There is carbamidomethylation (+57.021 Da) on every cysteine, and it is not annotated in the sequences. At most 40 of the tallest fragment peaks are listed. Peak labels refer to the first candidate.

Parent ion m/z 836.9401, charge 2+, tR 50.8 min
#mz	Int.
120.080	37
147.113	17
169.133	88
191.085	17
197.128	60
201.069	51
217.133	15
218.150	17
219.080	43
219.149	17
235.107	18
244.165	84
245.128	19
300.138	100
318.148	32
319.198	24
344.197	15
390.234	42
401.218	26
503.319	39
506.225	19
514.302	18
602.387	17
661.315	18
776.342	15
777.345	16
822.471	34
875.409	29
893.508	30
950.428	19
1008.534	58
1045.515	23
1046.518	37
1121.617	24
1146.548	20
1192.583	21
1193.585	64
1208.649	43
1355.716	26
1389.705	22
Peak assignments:
147.113,y1
218.150,y2
319.198,y3
390.234,y4
503.319,y5
602.387,y6
822.471,y8
893.508,y9
1008.534,y10
1121.617,y11
1208.649,y12
1355.716,y13
219.080,b2
318.148,b3
201.069,b2-H2O
300.138,b3-H2O
191.085,a2
235.107,FS internal
120.080,Imm-F
Proposed peptide: MSVFSLDAGYVIATAK [90%]
Modified residues: none; Molecular formula: C76H121N17O23S; Matched intensity: 51%; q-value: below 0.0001; Precursor neutral mass: 1671.866 Da; Order not shown by the fragments: M1-S2, G9-Y10
Likely also present: LGIPVFGIVDTNSDPK, charge 2, m/z 836.45; its peaks: y2 244.165, y6 661.315, y7 776.342, y8 875.409, y10 1045.515, y11 1192.583

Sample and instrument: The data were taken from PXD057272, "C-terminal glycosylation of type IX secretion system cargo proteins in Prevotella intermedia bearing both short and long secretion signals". Taxon: Prevotella intermedia ATCC 25611 = DSM 20706. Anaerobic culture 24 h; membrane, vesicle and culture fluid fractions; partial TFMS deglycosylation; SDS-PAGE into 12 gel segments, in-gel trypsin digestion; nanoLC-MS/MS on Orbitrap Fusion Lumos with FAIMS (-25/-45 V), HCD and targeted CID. Protease used: trypsin. Measurements were performed with Orbitrap Fusion Lumos as the instrument.